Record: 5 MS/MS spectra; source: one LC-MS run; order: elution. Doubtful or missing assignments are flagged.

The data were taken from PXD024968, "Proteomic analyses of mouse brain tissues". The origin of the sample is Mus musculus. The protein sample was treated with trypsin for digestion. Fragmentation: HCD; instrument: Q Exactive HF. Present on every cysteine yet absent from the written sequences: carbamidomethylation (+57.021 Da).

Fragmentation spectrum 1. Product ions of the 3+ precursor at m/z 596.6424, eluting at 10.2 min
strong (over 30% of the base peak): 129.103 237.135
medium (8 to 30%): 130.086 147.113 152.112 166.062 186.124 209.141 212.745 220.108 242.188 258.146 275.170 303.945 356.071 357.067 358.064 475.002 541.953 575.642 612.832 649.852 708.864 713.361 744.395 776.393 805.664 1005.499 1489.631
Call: unknown

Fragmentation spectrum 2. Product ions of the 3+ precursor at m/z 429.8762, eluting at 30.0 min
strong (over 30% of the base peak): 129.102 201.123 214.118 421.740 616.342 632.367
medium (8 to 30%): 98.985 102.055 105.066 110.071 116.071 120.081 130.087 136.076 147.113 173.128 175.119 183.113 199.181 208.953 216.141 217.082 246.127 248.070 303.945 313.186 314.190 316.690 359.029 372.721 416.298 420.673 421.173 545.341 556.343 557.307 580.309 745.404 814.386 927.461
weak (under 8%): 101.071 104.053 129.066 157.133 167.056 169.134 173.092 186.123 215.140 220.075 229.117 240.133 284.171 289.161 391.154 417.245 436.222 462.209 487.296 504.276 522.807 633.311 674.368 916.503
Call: ISCIDQTWHK, 80%
Ion assignments: 147.113 [y1 +K] | 284.171 [y2 +H] | 814.386 [y6] | 927.461 [y7 +I] | 201.123 [b2 +IS] | 129.102 [y1-H2O] | 130.087 [y1-NH3] | 183.113 [b2-H2O] | 173.128 [a2] | 101.071 [imm(Q)] | 110.071 [imm(H)]

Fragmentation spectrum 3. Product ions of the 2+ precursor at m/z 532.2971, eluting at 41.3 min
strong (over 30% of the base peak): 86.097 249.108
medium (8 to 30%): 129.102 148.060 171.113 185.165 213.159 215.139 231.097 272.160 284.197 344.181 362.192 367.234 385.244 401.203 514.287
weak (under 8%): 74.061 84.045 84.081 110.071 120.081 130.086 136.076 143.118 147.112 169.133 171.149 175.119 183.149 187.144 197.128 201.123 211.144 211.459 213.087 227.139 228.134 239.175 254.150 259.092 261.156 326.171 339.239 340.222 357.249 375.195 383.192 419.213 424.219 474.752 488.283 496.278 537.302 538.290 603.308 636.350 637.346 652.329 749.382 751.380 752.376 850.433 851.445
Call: no peptide assigned

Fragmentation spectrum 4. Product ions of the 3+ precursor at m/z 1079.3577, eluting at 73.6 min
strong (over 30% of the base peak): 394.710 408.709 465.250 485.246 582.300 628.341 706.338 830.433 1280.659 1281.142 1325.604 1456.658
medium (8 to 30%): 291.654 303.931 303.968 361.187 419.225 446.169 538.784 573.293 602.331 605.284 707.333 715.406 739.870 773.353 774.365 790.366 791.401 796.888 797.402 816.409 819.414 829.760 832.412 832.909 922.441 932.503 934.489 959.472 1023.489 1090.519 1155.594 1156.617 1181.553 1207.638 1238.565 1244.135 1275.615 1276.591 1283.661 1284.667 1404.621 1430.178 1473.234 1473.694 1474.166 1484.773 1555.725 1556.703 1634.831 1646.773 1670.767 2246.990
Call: no confident match

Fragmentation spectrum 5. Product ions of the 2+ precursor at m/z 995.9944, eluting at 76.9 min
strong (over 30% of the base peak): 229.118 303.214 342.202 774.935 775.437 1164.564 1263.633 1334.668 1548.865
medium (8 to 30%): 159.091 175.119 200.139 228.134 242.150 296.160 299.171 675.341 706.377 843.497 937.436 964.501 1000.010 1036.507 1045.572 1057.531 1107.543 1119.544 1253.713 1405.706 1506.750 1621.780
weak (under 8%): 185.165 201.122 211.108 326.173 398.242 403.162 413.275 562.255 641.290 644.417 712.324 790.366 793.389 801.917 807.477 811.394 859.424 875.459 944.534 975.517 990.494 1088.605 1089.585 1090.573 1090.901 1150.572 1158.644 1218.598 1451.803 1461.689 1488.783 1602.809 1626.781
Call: unassigned
Some peaks fit a peptide that may have been co-isolated: GTGGVDTAAVGAVFDISNADR (2+, m/z 996.98): 175.119 [y1] | 562.255 [y5] | 675.341 [y6] | 790.366 [y7] | 937.436 [y8] | 1036.507 [y9] | 1107.543 [y10] | 1164.564 [y11] | 1263.633 [y12] | 1334.668 [y13] | 1405.706 [y14] | 1506.750 [y15] | 1621.780 [y16]